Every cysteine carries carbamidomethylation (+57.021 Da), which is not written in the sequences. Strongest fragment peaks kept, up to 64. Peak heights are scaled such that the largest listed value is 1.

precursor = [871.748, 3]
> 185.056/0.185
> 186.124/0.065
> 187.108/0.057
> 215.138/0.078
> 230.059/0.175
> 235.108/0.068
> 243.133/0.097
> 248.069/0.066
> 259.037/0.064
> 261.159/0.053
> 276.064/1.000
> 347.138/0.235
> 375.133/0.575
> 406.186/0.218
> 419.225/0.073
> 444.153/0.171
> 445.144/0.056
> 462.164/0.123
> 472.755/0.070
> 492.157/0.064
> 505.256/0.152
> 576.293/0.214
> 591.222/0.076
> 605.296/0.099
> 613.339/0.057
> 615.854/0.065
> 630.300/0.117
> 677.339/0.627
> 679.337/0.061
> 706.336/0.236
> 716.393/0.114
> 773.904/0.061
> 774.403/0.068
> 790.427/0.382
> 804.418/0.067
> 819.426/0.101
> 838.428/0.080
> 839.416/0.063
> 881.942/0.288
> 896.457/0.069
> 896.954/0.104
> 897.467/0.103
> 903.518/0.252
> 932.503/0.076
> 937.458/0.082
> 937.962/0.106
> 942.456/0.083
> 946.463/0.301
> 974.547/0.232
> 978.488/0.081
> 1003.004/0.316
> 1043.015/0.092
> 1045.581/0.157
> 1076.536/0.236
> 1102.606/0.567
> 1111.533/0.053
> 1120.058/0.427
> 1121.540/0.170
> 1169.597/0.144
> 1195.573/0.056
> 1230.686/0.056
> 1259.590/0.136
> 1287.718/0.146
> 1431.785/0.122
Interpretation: CDVSFLESEDGSGKGAALITAVACR - 0.99
Formula: C108H177N31O40S2
Theoretical neutral mass: 2612.2211 Da
Matched intensity: 77%
Cleavages seen: 20 of 24
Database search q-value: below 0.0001
Taxon: Mus musculus
Observed mass: 2612.222 Da
Annotation: 406.186 (y3); 505.256 (y4); 576.293 (y5); 677.339 (y6); 790.427 (y7); 903.518 (y8); 974.547 (y9); 1045.581 (y10); 1102.606 (y11); 1230.686 (y12); 615.854 (y12++); 1287.718 (y13); 1431.785 (y15); 716.393 (y15++); 773.904 (y16++); 838.428 (y17++); 881.942 (y18++); 946.463 (y19++); 1003.004 (y20++); 1076.536 (y21++); 1120.058 (y22++); 1169.597 (y23++); 276.064 (b2); 375.133 (b3); 462.164 (b4); 937.458 (y19-H2O++); 937.962 (y19-NH3++); 1111.533 (y22-NH3++); 444.153 (b4-H2O); 591.222 (b5-H2O); 248.069 (a2); 347.138 (a3); 186.124 (internal-GK); 187.108 (internal-VS); 215.138 (internal-IT); 235.108 (internal-SF); 243.133 (internal-LE); 261.159 (internal-FL); 774.403 (y16++ M+1)

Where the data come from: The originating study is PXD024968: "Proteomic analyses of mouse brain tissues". The origin of the sample is Mus musculus. Proteins were digested with trypsin. MS2 spectra: HCD, acquired on Q Exactive HF.